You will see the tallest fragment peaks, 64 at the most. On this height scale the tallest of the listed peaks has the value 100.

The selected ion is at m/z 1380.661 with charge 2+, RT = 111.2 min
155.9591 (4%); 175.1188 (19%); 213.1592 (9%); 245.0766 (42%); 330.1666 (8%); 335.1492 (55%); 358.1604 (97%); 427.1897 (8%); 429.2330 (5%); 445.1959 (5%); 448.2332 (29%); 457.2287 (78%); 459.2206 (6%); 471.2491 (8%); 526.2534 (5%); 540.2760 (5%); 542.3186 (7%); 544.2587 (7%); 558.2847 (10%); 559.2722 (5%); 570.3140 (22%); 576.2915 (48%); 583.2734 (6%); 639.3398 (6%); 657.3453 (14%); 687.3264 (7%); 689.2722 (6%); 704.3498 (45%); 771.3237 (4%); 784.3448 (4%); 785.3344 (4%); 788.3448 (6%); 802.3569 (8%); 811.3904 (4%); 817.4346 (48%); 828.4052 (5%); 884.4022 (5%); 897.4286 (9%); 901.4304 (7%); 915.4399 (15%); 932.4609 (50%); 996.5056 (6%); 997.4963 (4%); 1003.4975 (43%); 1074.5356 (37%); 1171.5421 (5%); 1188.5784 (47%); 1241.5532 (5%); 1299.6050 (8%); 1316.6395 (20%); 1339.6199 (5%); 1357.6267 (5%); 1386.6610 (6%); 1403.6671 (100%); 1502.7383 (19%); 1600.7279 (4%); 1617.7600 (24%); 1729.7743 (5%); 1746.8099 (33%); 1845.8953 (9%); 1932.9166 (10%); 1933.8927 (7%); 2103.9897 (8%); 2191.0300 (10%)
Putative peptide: DEIVLSGNSVEDVSQNAADLQQIC[Carbamidomethyl]R
Estimated confidence: 99%
Mods: carbamidomethylation on C24; Elemental formula: C112H186N34O45S; Monoisotopic mass: 2759.3032 Da; Bonds covered: 22 of 24; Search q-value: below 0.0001; Measured neutral mass: 2759.307 Da; Residues the ladder does not order: D1-E2, G7-N8
Matched peaks: y1 at 175.12, int IV at 213.16, b2 at 245.08, a3 at 330.17, y2 at 335.15, b3 at 358.16, a4 at 429.23, y3 at 448.23, b4 at 457.23, a5 at 542.32, y4-H2O at 558.28, b5 at 570.31, y4 at 576.29, b6-H2O at 639.34, b6 at 657.35, y5-NH3 at 687.33, y5 at 704.35, b8-NH3 at 811.39, y6 at 817.43, b8 at 828.41, b9-H2O at 897.43, b9 at 915.44, y7 at 932.46, b10-H2O at 996.51, y8 at 1003.50, y9 at 1074.54, y10-NH3 at 1171.54, y10 at 1188.58, b12-NH3 at 1241.55, y11-NH3 at 1299.61, y11 at 1316.64, y12 at 1403.67, y13 at 1502.74, y14-NH3 at 1600.73, y14 at 1617.76, y15-NH3 at 1729.77, y15 at 1746.81, y17 at 1932.92

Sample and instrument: Digestion was done with trypsin. The experiment used HCD for fragmentation.